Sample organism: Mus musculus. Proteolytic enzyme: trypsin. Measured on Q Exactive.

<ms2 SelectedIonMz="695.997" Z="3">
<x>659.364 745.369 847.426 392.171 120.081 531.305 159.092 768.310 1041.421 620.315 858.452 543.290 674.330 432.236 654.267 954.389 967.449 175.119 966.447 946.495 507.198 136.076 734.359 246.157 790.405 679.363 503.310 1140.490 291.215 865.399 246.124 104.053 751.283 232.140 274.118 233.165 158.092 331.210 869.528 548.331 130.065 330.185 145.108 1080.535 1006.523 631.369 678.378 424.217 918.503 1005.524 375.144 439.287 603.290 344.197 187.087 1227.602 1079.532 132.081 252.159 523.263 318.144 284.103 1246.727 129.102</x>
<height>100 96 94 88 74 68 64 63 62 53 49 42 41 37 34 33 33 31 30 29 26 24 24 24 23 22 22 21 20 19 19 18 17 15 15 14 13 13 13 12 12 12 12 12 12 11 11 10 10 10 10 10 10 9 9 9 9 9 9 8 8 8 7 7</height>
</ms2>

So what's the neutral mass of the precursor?
M = (m/z − 1.00728) × 3 = 2084.969 Da.

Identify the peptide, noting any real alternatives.
[iTRAQ4plex]-TWVQMGVVSWNFDC[Carbamidomethyl]GR
Estimated confidence: high, 99%

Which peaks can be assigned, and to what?
y1 = 175.119 | y2 = 232.140 | y3 = 392.171 | y4 = 507.198 | y5 = 654.267 | y6 = 768.310 | y7 = 954.389 | y8 = 1041.421 | y9 = 1140.490 | b1 = 246.157 | b2 = 432.236 | b3 = 531.305 | b4 = 659.364 | b5 = 790.405 | b6 = 847.426 | b7 = 946.495 | y1-NH3 = 158.092 | y3-NH3 = 375.144 | y6-NH3 = 751.283 | a3 = 503.310 | a4 = 631.369 | a7 = 918.503 | internal SW-CO = 246.124 | internal SW = 274.118 | imm. M = 104.053 | imm. F = 120.081 | imm. W = 159.092 | whole tag = 145.108

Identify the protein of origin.
Serine protease 46 (Prss46, Q5M8S2), residues 244 to 259.

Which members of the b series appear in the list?
b1, b2, b3, b4, b5, b6 and b7.